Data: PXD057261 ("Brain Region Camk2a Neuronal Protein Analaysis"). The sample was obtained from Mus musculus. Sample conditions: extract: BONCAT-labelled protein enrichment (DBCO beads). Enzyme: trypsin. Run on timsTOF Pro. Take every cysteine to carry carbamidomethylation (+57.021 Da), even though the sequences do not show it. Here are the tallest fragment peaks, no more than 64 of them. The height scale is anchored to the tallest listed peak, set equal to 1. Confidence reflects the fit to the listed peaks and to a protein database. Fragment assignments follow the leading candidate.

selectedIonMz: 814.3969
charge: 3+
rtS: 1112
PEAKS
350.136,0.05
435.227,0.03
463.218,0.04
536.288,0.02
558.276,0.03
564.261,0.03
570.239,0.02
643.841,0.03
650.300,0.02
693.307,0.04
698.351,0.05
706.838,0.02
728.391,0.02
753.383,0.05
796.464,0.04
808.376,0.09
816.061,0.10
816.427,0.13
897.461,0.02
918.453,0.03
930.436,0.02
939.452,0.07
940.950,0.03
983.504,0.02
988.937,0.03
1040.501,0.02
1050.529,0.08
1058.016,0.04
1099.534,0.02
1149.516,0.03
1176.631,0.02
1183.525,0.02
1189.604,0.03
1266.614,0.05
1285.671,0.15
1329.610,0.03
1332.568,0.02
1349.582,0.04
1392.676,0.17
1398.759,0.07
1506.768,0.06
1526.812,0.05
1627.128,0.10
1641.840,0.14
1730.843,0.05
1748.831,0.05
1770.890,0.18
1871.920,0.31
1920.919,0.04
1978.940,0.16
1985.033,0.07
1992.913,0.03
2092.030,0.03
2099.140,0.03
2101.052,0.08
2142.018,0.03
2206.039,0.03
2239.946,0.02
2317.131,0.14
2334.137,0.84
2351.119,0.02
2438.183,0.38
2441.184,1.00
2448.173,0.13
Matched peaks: y12 1392.68, y13++ 753.38, y15 1748.83, y16++ 939.45, y17 1978.94, y18 2092.03, b3 350.14, b4 463.22, b5 564.26, b6 693.31, y15-H2O 1730.84, y16-H2O++ 930.44, parent-H2O+++ 808.38
Best hit: YADLTEDQLP(ox)SCESLKDTIAR
ID confidence: outside chance, 35%
Neutral mass: 2440.169 Da